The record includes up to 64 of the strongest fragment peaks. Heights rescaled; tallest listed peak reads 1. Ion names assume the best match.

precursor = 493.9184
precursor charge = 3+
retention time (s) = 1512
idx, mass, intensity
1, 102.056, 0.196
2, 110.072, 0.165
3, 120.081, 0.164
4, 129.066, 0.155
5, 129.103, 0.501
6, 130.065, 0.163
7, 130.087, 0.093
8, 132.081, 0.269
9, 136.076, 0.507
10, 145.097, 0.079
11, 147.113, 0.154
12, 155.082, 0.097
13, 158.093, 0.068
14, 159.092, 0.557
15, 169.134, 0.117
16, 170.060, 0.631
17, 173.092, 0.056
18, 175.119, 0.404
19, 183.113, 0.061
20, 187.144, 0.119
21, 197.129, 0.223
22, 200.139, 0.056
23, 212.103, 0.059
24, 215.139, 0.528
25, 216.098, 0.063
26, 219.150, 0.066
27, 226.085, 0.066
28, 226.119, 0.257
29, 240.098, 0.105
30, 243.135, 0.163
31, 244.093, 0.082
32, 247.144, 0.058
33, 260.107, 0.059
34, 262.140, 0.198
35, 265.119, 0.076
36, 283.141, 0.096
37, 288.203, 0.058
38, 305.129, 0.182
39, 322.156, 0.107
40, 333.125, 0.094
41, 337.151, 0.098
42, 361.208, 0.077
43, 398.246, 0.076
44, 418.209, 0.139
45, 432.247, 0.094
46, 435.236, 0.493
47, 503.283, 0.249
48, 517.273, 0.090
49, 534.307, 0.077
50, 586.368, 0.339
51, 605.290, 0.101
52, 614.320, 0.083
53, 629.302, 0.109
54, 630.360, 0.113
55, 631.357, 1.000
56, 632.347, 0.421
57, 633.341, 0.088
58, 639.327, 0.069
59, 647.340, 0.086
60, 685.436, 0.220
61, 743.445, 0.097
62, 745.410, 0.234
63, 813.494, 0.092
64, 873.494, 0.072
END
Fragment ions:
- 175.119: y1
- 435.236: y3
- 534.307: y4
- 631.357: y5
- 873.494: y7
- 647.340: y10^2
- 158.093: y1-NH3
- 418.209: y3-NH3
- 517.273: y4-NH3
- 322.156: a2
- 102.056: imm E
- 136.076: imm Y
- 159.092: imm W
Sequence: WYEQNKPVPYR
Match confidence: 0.99
Modified residues: none
Elemental formula: C70H98N18O18
Intensity explained: 33%
Bonds covered: 6 of 10
Order not shown by the fragments: Y2-Q4, N5-K6, P9-Y10

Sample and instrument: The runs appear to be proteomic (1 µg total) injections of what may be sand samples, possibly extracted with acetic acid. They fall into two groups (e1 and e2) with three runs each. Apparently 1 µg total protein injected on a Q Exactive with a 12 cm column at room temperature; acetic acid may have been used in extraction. Digest: trypsin. Precursors were fragmented using HCD.